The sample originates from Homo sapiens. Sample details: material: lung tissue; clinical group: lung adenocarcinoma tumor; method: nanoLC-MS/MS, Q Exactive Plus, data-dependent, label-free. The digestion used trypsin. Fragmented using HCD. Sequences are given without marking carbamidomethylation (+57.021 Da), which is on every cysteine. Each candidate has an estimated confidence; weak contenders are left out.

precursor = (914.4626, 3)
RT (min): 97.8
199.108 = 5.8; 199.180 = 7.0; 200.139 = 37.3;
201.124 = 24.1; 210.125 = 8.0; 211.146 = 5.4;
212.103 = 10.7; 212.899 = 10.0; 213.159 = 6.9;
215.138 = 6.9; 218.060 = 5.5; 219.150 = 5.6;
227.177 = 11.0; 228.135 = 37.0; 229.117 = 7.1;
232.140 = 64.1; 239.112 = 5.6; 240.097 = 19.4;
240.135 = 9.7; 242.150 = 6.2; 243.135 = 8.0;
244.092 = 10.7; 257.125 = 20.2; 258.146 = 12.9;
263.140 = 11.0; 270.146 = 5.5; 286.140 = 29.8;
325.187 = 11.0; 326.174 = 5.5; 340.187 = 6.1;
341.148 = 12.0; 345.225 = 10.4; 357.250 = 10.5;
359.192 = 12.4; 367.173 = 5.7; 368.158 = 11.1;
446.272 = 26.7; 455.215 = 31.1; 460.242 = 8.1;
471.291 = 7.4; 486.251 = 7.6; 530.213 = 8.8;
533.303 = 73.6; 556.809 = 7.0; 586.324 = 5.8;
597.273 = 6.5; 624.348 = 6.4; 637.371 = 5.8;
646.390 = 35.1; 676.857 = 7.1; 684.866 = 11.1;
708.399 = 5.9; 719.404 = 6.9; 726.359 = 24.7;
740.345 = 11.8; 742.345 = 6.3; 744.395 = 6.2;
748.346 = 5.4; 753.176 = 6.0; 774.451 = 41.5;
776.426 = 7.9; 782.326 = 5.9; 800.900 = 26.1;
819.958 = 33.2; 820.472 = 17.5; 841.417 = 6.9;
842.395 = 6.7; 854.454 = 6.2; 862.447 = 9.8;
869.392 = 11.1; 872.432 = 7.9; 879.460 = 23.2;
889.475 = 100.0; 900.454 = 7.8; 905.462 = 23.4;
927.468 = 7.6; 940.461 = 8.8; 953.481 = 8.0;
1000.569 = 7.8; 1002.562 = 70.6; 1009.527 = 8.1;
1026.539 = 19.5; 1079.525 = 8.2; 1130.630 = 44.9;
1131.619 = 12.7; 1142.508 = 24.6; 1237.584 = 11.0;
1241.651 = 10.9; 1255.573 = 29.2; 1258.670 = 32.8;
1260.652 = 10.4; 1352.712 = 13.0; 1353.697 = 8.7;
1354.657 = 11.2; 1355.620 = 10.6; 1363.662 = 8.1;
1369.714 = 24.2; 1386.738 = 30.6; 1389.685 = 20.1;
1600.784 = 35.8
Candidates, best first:
- DGLEDPLEDTGLVQQQLDQLSTIGR isolated at M+1 [90%]
Mods: none; Chemical formula: C115H190N32O45; Monoisotopic mass: 2739.3563 Da; Explained intensity: 57%; Protein: Exportin-7 (XPO7, Q9UIA9); Order not shown by the fragments: D1-L3, E4-D5, P6-L7, D9-L12, G24-R25
Matched peaks: 200.139 (int VQ-CO); 201.124 (int LS); 211.146 (int PL); 213.159 (int LV); 215.138 (int TI); 228.135 (int VQ); 229.117 (int LD); 232.140 (y2); 242.150 (int QL); 243.135 (int LE); 244.092 (int DQ); 257.125 (int QQ); 258.146 (a3); 286.140 (b3); 326.174 (int DPL); 340.187 (int PLE); 345.225 (y3); 359.192 (int STIG); 446.272 (y4); 455.215 (int LEDP); 530.213 (b5); 533.303 (y5); 556.809 (y10-H2O++); 646.390 (y6); 684.866 (y12-H2O++); 740.345 (b7); 774.451 (y7); 869.392 (b8); 889.475 (y8); 1002.562 (y9); 1130.630 (y10); 1241.651 (y11-NH3); 1255.573 (b12); 1258.670 (y11); 1369.714 (y12-NH3); 1386.738 (y12)